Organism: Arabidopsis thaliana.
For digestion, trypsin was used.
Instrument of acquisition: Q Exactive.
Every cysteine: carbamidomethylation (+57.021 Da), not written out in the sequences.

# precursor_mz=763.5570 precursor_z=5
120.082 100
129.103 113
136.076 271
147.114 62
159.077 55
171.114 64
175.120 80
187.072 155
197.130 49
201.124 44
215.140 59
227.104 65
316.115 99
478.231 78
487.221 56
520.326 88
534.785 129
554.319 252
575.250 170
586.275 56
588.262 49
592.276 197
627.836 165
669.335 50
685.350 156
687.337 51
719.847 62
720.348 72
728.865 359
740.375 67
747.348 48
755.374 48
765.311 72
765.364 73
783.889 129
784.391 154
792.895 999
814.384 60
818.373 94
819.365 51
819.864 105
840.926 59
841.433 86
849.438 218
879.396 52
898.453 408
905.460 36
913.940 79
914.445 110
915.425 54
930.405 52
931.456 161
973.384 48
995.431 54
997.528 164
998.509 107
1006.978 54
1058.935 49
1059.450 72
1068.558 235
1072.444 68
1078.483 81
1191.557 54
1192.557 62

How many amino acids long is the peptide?
Residues: 35.

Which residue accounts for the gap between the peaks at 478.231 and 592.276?
Difference 114.045, in line with asparagine (N) (residue mass 114.043).

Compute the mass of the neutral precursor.
Taking the proton mass 1.00728 off the m/z and then multiplying by 5 gives 3812.749 Da.

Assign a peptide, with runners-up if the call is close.
1. DKYANPEIM(ox)IM(ox)ENGYGEELGASDSVAVGTADHNRK [near certain, 99%]

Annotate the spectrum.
{"792.895": "y16++", "898.453": "y8", "728.865": "y14++", "136.076": "immonium Y", "554.319": "y4", "1068.558": "y10", "849.438": "y17++", "592.276": "b5", "575.250": "b5-NH3", "627.836": "y12++", "997.528": "y9", "931.456": "b8", "685.350": "y13++", "187.072": "internal GE", "784.391": "y16-NH3++", "783.889": "y16-H2O++", "534.785": "y10++", "129.103": "y1-H2O", "819.864": "b14++", "316.115": "internal GEE", "818.373": "b7", "841.433": "y7", "1078.483": "b9", "478.231": "b4", "720.348": "y14-NH3++", "740.375": "y6", "227.104": "b2-NH3", "171.114": "internal LG", "147.114": "y1", "840.926": "y17-NH3++", "487.221": "internal PEIM(ox)", "159.077": "internal AS", "1006.978": "y20++", "669.335": "y5", "1058.935": "b18++", "747.348": "internal PEIM(ox)IM(ox)", "755.374": "y15-H2O++"}